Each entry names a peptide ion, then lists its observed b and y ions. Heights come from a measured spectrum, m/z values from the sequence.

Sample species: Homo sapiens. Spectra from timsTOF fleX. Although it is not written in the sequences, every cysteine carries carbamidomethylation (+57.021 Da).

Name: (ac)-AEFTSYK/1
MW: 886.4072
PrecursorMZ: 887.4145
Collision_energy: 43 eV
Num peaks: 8
243.0975 65 b2
310.1761 46 y2
390.1660 69 b3
491.2137 76 b4
498.2558 75 y4
578.2457 100 b5
645.3243 95 y5
774.3668 29 y6

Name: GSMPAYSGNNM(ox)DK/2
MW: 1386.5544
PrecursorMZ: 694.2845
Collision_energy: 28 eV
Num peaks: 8
523.2181 71 y4
607.2545 47 b6
694.2825 100 y6
694.2865 95 b7
781.3145 68 y7
944.3778 48 y8
1015.4149 42 y9
1112.4677 41 y10

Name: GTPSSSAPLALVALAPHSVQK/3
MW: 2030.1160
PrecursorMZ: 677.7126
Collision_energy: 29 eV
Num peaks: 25
374.2398 17 y3
383.7140 54 y7²⁺
430.1932 26 b5
461.2718 42 y4
475.7745 26 y9²⁺
517.2253 3 b6
581.8508 18 y11²⁺
588.2624 19 b7
598.3307 19 y5
673.9114 25 y13²⁺
695.3835 100 y6
722.4377 51 y14²⁺
766.4206 24 y7
801.4723 26 y16²⁺
844.9883 37 y17²⁺
869.4363 14 b10
879.5047 32 y8
888.5043 16 y18²⁺
937.0307 23 y19²⁺
950.5418 20 y9
982.5204 19 b11
1049.6102 22 y10
1081.5887 15 b12
1162.6942 16 y11
1233.7313 11 y12

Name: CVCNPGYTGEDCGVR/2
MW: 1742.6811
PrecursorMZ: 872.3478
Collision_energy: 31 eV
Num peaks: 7
491.2395 35 y4
534.1799 100 b4
606.2664 47 y5
735.3090 21 y6
893.3782 42 y8
1210.5157 57 y11
1569.5767 7 b14

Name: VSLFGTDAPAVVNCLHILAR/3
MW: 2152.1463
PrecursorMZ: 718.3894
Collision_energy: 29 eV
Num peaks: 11
300.1918 40 b3
609.3831 47 y5
681.8874 55 y12²⁺
791.3934 42 b8
825.4432 73 y15²⁺
853.9540 100 y16²⁺
927.4882 68 y17²⁺
984.0302 40 y18²⁺
990.0246 51 b19²⁺
1095.6091 45 y9
1362.7675 18 y12

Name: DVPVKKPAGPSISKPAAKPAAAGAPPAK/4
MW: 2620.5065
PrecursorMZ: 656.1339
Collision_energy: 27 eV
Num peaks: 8
315.2027 71 y3
412.2554 73 y4
609.3537 76 y14²⁺
611.3511 78 y7
702.9141 63 b14²⁺
716.9172 100 y16²⁺
850.4781 77 y10
892.5251 71 b9

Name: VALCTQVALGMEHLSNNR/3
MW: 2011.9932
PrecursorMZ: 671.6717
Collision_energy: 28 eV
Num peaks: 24
284.1969 57 b3
444.2275 16 b4
490.2368 30 y4
529.2458 61 y9²⁺
585.7878 73 y10²⁺
603.3209 46 y5
621.3064 64 y11²⁺
670.8406 68 y12²⁺
673.3338 28 b6
734.8699 61 y13²⁺
740.3798 29 y6
772.4022 59 b7
785.3937 88 y14²⁺
843.4393 16 b8
865.4091 73 y15²⁺
869.4224 16 y7
921.9511 100 y16²⁺
956.5234 28 b9
957.4697 42 y17²⁺
1000.4629 55 y8
1057.4844 27 y9
1170.5684 16 y10
1241.6056 22 y11
1340.6740 31 y12

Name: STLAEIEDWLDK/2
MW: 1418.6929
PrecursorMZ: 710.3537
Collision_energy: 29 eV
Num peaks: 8
373.2082 38 b4
502.2508 100 b5
615.3348 12 b6
676.3301 60 y5
805.3727 39 y6
918.4567 71 y7
1047.4993 30 y8
1231.6205 48 y10

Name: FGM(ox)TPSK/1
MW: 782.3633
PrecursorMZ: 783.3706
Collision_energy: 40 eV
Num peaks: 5
234.1448 94 y2
331.1976 100 y3
432.2453 71 y4
579.2807 28 y5
636.3021 55 y6

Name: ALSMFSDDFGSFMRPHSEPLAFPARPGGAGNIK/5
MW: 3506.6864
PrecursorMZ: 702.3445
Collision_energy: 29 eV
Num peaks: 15
272.1605 51 b3
357.2007 41 y8²⁺
502.2984 15 y5
519.2961 92 y11²⁺
550.2694 40 b5
592.8304 90 y12²⁺
628.3489 38 y13²⁺
684.8910 7 y14²⁺
713.3940 58 y8
733.4174 100 y15²⁺
867.3553 43 b8
869.4952 7 y9
1037.5851 45 y11
1071.4452 51 b10
1378.6899 7 y26²⁺

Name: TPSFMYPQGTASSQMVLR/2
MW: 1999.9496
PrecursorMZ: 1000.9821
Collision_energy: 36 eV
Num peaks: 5
564.2487 30 b5
727.3120 44 b6
1049.5408 31 y10
1274.6521 100 y12
1568.7560 78 y14

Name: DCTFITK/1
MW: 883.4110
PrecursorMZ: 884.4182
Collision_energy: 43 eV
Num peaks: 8
361.2445 40 y3
377.1125 56 b3
508.3130 34 y4
524.1810 41 b4
609.3607 46 y5
637.2650 100 b5
738.3127 54 b6
769.3913 86 y6

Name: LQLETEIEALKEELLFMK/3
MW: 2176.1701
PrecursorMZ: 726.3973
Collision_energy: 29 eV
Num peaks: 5
847.4577 37 y14²⁺
911.9790 100 y15²⁺
968.5210 73 y16²⁺
1027.5306 8 b9
1592.8604 8 y13

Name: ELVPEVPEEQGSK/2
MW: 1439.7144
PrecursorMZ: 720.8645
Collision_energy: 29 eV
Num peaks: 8
243.1339 80 b2
342.2024 64 b3
568.2977 56 b5
667.3661 46 b6
677.3101 100 y6
774.3629 42 y7
1022.5041 28 b9
1099.5266 57 y10